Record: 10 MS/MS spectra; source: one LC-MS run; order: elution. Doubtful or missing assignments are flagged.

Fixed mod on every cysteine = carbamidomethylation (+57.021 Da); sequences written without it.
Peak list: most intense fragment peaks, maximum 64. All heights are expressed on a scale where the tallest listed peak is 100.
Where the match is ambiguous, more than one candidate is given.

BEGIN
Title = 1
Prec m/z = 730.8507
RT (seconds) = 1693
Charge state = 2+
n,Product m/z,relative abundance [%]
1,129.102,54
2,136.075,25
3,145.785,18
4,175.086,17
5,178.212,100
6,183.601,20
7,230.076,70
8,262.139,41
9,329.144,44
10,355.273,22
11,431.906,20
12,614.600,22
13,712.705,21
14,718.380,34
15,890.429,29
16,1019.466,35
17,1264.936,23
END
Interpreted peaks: 718.380 -> y8; 890.429 -> y10; 1019.466 -> y11; 230.076 -> b2; 329.144 -> b3
Interpretation: DNVLEGDTGASGVAR [0.90]
PTMs: none
Calculated mass: 1459.6903 Da
Organism: Mycolicibacterium smegmatis
Order not shown by the fragments: D1-N2, G6-D7, T8-R15

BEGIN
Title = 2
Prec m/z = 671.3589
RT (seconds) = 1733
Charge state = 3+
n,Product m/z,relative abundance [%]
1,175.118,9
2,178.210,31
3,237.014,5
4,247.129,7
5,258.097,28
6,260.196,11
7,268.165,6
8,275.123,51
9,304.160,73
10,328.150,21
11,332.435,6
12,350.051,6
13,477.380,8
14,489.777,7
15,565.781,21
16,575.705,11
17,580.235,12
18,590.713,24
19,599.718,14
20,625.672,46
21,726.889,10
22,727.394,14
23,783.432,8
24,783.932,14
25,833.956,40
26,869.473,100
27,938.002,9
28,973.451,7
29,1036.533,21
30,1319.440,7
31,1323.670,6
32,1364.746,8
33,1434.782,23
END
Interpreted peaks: 175.118 -> y1; 304.160 -> y2; 726.889 -> y13 2+; 783.432 -> y14 2+; 833.956 -> y15 2+; 869.473 -> y16 2+; 938.002 -> y17 2+; 625.672 -> y17 3+; 275.123 -> b2; 328.150 -> b3-H2O; 247.129 -> a2; 268.165 -> int LPG; 727.394 -> y13 2+ M+1; 783.932 -> y14 2+ M+1
Interpretation: HHATLIPLPGGTEIRDER [0.90]
PTMs: none
Calculated mass: 2011.0599 Da
Order not shown by the fragments: I6-D16

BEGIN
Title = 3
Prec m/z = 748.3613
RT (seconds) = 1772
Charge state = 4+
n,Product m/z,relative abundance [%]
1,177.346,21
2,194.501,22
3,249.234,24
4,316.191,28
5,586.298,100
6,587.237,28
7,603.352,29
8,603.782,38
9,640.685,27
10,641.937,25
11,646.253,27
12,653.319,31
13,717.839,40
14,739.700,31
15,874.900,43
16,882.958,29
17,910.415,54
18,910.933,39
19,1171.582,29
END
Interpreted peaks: 1171.582 -> y12; 586.298 -> y12 2+; 603.782 -> b12 2+; 653.319 -> b13 2+; 717.839 -> b14 2+; 874.900 -> b17 2+; 910.415 -> b18 2+
Interpretation: STRGPAPMHAEAVEQEGAPGADVLTGQADK [0.60] / something else [0.40]

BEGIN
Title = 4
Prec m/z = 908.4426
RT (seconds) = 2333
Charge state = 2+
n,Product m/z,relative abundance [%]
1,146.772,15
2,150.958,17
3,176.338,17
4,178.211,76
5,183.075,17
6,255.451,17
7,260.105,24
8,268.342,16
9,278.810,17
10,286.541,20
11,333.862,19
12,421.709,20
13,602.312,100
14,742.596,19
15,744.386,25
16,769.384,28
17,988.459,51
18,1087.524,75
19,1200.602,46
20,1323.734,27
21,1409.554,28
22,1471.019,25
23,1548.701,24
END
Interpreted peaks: 602.312 -> y6; 744.386 -> y8; 988.459 -> y10; 1087.524 -> y11; 1200.602 -> y12; 260.105 -> b2
Interpretation: MQADGLIVEDAAPEGATK [0.90]
PTMs: none
Calculated mass: 1814.8720 Da
Order not shown by the fragments: M1-Q2, A3-L6, E9-D10, P13-K18

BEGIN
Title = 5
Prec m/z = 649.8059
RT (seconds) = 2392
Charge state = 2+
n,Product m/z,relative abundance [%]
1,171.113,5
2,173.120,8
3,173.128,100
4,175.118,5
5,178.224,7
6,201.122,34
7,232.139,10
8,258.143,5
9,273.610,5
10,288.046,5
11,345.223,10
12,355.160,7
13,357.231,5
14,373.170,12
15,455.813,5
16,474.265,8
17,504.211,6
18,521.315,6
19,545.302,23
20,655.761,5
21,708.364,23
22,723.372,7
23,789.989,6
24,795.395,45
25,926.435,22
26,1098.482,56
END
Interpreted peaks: 175.118 -> y1; 232.139 -> y2; 345.223 -> y3; 474.265 -> y4; 545.302 -> y5; 708.364 -> y6; 795.395 -> y7; 926.435 -> y8; 1098.482 -> y10; 201.122 -> b2; 258.143 -> b3; 373.170 -> b4; 504.211 -> b5; 355.160 -> b4-H2O; 173.128 -> a2; 171.113 -> int LG
Interpretation: SLGDMSYAEIGR [0.99]
PTMs: none
Calculated mass: 1297.5973 Da
Organism: Mycolicibacterium smegmatis
Order not shown by the fragments: S1-L2

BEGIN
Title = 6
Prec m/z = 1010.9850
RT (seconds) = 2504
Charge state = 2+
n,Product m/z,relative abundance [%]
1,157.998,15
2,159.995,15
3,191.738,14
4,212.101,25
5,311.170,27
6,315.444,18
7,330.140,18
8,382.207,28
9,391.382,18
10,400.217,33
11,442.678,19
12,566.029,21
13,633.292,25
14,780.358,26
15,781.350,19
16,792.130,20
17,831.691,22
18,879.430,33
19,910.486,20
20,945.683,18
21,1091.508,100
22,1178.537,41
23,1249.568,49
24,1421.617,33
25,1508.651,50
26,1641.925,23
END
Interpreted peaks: 633.292 -> y6; 780.358 -> y7; 879.430 -> y8; 1091.508 -> y10; 1178.537 -> y11; 1249.568 -> y12; 1421.617 -> y14; 1508.651 -> y15; 400.217 -> b5; 311.170 -> b4-H2O; 382.207 -> b5-H2O
Interpretation: AVASAISGDASPDVFNAASDR [0.90]
PTMs: none
Calculated mass: 2019.9498 Da
Order not shown by the fragments: A1-A5, G8-D9, P12-D13, N16-R21

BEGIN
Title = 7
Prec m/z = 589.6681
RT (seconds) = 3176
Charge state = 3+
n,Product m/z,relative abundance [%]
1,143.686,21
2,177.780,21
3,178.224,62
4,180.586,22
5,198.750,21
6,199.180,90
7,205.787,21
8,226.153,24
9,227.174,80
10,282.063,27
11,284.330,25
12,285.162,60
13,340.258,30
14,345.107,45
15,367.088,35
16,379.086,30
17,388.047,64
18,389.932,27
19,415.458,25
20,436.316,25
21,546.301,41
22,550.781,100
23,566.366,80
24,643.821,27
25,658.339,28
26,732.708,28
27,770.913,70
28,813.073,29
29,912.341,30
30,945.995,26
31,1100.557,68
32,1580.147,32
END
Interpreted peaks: 1100.557 -> y9; 550.781 -> y9 2+; 770.913 -> y13 2+; 227.174 -> b2; 340.258 -> b3; 199.180 -> a2
Interpretation: LIILDVPDDKIDELR [0.60] / something else [0.40]

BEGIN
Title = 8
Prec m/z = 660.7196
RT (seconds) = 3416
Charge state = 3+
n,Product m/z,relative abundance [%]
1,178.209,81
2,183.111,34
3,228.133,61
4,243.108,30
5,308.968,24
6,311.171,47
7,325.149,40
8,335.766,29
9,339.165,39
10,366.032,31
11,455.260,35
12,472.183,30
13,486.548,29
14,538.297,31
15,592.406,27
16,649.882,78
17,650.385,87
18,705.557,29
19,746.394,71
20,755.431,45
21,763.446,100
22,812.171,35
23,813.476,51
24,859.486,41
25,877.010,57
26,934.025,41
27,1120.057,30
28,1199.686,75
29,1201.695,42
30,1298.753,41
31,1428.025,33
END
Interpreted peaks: 746.394 -> y7; 859.486 -> y8; 1199.686 -> y12; 1298.753 -> y13; 649.882 -> y13 2+; 763.446 -> y15 2+; 877.010 -> y18 2+; 934.025 -> y19 2+; 228.133 -> b2; 455.260 -> b5; 339.165 -> b4-NH3; 243.108 -> int NGA; 650.385 -> y13 2+ M+1
Interpretation: INGAVQVVGGLLLASGKMPR [0.90]
PTMs: none
Calculated mass: 1979.1350 Da
Organism: Mycolicibacterium smegmatis
Order not shown by the fragments: G3-V5, Q6-V7, G9-L12, A14-R20

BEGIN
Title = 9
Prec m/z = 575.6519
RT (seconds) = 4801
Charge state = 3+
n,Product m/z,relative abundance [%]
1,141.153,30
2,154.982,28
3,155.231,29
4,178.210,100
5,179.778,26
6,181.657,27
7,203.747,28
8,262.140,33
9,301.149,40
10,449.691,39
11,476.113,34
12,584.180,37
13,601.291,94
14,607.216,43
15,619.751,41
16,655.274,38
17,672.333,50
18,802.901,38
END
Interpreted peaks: 601.291 -> y5; 301.149 -> y5 2+; 672.333 -> y6
Interpretation: ATLIDVIDVLAPVDDR [0.60] / something else [0.40]

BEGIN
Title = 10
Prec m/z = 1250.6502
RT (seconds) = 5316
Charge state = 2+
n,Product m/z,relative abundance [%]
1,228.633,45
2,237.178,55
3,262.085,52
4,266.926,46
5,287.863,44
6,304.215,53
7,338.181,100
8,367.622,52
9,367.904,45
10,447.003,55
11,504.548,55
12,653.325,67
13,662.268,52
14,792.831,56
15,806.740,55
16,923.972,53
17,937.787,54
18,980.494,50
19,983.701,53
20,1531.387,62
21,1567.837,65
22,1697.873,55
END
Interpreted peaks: 338.181 -> y2; 653.325 -> y5; 980.494 -> y8; 923.972 -> y16 2+
Interpretation: ALGISPDPIEATNQLVDLLSDYR [0.60] / something else [0.40]

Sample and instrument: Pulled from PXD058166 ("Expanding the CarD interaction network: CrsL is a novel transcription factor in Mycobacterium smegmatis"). This sample is of Mycolicibacterium smegmatis origin. Experimental condition: material: cells; genotype: wild type (untagged); time: stationary phase (24 h); medium: Middlebrook 7H9 with 0.2% glycerol and 0.05% Tween 80; extract: anti-FLAG immunoprecipitation eluate. The protease here was trypsin. MS2 spectra: HCD, acquired on Orbitrap Fusion Lumos.